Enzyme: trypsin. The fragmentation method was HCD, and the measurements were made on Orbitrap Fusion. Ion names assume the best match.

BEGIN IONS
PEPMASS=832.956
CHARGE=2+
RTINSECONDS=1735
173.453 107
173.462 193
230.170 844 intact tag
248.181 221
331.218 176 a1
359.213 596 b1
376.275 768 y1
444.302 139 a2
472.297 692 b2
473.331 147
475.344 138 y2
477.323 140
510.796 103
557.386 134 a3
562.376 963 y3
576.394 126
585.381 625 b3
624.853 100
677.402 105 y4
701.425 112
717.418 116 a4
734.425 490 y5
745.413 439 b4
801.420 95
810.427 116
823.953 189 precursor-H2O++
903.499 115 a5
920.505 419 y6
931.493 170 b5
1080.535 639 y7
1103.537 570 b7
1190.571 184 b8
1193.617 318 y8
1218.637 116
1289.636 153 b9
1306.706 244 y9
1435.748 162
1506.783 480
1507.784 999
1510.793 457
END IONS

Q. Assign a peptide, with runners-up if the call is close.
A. [+229.1629]-ELIC[+57.0215]WGDSVK[+229.1629] (0.99)

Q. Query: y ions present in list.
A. y1, y2, y3, y4, y5, y6, y7, y8 and y9.